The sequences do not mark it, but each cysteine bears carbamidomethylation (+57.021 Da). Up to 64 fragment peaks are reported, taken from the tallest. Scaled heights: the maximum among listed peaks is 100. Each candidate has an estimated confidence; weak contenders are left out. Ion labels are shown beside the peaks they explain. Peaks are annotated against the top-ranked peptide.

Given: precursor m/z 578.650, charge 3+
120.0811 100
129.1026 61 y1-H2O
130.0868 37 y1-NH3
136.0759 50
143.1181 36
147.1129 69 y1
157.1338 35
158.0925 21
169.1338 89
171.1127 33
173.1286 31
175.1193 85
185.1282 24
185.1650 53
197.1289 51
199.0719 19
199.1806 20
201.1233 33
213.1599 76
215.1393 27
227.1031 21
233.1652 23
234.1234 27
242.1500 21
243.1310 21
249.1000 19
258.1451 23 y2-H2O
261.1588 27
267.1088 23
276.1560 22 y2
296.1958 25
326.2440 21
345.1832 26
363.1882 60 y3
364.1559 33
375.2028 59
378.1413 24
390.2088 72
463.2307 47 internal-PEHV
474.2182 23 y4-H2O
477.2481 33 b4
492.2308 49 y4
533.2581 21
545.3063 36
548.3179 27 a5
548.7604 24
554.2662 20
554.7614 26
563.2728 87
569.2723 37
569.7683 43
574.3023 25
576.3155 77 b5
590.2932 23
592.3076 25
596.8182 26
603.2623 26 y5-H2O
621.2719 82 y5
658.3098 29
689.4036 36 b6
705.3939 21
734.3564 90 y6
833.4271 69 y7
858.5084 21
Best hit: LPEHVIP[Oxidation]VVIEESEK (65%); anything else (35%)
Measured neutral mass: 1732.928 Da

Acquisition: Organisms in this study: Caenorhabditis elegans and Homo sapiens. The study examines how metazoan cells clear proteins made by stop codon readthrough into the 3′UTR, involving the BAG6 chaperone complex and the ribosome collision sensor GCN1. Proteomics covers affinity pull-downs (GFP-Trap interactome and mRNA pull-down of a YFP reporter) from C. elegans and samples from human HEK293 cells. Proteolysis: trypsin. Spectra were recorded on Q Exactive HF using HCD fragmentation.